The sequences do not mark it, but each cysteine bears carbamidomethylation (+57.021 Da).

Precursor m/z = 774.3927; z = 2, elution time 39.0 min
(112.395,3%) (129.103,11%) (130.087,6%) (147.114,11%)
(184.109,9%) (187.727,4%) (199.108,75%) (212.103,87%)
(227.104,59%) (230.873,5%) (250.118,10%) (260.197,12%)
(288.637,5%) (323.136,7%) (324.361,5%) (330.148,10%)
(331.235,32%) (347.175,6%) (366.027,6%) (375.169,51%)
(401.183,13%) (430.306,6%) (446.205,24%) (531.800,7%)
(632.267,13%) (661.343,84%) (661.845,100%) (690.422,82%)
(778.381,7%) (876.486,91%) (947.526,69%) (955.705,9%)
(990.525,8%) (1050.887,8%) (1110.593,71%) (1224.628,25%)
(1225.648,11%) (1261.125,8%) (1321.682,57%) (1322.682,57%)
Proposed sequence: PEPNYAGEPYVAIK
Match confidence: 99%
Close rivals: none
Chemical formula: C72H106N16O22; Precursor error: +2.6 ppm; Backbone bonds with an ion: 10 of 13; Neutral mass: 1546.771 Da
Explained peaks: y_1-H2O (129.103); y_1-NH3 (130.087); y_1 (147.114); internal PN-CO (184.109); a_2 (199.108); internal PN (212.103); b_2 (227.104); y_2 (260.197); y_3 (331.235); internal PNY (375.169); y_4 (430.306); internal PNYA (446.205); internal PNYAGE (632.267); y_12 2+ (661.343); y_12 2+ M+1 (661.845); y_6 (690.422); y_8 (876.486); y_9 (947.526); y_10 (1110.593); y_11 (1224.628); y_12 (1321.682); y_12 M+1 (1322.682)

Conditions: Source species: Homo sapiens. The experiment used HCD for fragmentation.